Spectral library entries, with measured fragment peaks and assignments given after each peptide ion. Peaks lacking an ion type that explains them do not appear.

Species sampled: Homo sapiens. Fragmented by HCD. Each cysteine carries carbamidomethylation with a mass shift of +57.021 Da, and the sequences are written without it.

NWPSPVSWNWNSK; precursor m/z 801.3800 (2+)
129.102	20	y1-18
130.086	11	y1-17
147.113	8	y1
157.097	18	internal-PS-28
159.092	83	W immonium
167.082	12	internal-PS-18
169.133	35	internal-PV-28
185.092	24	internal-PS
197.130	14	internal-PV
234.145	13	y2
266.151	11	internal-SPV-18
273.135	100	a2
283.118	15	b2-18
284.103	20	b2-17
284.161	9	internal-SPV
301.130	24	b2
331.162	8	y3-17
348.188	17	y3
381.214	5	internal-PSPV
534.268	17	y4
559.275	22	y9^2+
648.315	20	y5
921.423	63	y7
1117.543	46	y9
1204.571	11	y10
1284.613	7	y11-17
1301.630	37	y11
Probability correct: 0.98

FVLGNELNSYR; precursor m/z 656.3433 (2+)
120.082	56	F immonium
158.094	3	y1-17
171.114	3	internal-LG
172.073	1	internal-GN
175.120	8	y1
185.167	4	internal-VL-28
200.141	7	internal-LN-28
213.161	2	internal-VL
219.151	91	a2
226.084	1	internal-NE-18
228.135	2	internal-LN
244.094	4	internal-NE
247.146	47	b2
285.158	5	internal-LGN
301.117	3	internal-GNE
321.158	2	y2-17
338.185	4	y2
357.179	2	internal-NEL
360.232	2	b3
408.192	1	y3-17
414.200	5	internal-LGNE
417.255	1	b4
425.217	10	y3
514.270	2	b5-17
522.235	4	y4-17
524.763	3	y9-17^2+
533.276	4	y9^2+
539.262	23	y4
635.321	2	y5-17
652.347	30	y5
763.381	3	y6-18
764.370	1	y6-17
781.390	17	y6
895.433	19	y7
934.453	2	y8-18
935.428	9	y8-17
952.455	89	y8
1047.525	2	y9-18
1048.516	7	y9-17
1065.541	100	y9
1164.612	3	y10
Probability correct: 0.99

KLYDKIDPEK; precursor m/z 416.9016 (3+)
129.103	100	y1-18
130.087	26	y1-17
136.077	23	Y immonium
147.114	28	y1
199.109	9	internal-PE-28
225.161	9	b2-17
227.104	18	internal-PE
242.188	5	b2
258.147	17	y2-18
276.157	18	y2
373.210	83	y3
411.225	33	precursor-17^3+
430.236	6	b7-17^2+
438.750	5	b7^2+
488.240	21	y4
504.262	17	y8^2+
520.282	15	b4
552.293	6	y9-17^2+
560.801	16	y9^2+
601.322	7	y5
844.444	6	y7
845.444	6	y7 M+1
Probability correct: 0.99